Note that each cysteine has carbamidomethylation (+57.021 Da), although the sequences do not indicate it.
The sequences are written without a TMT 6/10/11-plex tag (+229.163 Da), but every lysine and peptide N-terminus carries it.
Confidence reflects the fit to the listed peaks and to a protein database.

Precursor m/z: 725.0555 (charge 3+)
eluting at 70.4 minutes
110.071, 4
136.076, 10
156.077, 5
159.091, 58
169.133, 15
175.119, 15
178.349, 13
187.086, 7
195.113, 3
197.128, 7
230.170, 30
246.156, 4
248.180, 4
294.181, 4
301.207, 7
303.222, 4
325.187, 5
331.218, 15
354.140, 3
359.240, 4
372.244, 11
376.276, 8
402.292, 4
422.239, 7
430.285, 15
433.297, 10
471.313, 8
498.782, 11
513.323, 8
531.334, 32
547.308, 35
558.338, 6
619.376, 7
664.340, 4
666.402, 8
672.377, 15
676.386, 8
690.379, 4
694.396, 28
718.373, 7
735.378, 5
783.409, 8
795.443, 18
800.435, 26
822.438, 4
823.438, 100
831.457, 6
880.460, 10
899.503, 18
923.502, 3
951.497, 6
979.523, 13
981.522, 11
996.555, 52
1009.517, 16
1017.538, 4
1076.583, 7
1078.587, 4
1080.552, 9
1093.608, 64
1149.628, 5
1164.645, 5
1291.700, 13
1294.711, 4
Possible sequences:
* TVTYEWAPPVQNQALAR - 0.99
Precursor error: -3.8 ppm | Share of listed intensity explained: 81% | Cleavages seen: 15 of 16 | Order not shown by the fragments: Q13-A14
Labelled peaks:
ion	m/z
y1	175.119
y2	246.156
y3	359.240
y5	558.338
y6	672.377
y7	800.435
y8	899.503
y9	996.555
y9 2+	498.782
y10	1093.608
y10 2+	547.308
y11	1164.645
b1	331.218
b2	430.285
b3	531.334
b4	694.396
b5	823.438
b6	1009.517
b7	1080.552
y7-NH3	783.409
y9-NH3	979.523
y10-NH3	1076.583
b3-H2O	513.323
b4-H2O	676.386
a1	303.222
a2	402.292
a4	666.402
a5	795.443
a6	981.522
int PV-CO	169.133
int PP	195.113
int PV	197.128
int PPV	294.181
int PVQ	325.187
int PPVQ	422.239
int PPVQNQ	664.340
imm. Y	136.076
imm. W	159.091
tag ion	230.170

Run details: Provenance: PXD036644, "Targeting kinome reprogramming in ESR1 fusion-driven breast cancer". Species listed for the study: Homo sapiens and Mus musculus. Sample conditions: material: patient-derived xenograft tumor; clinical group: ER-positive breast cancer; fraction: 04. Protease used: trypsin. Fragmentation by HCD; spectra measured on LTQ Orbitrap.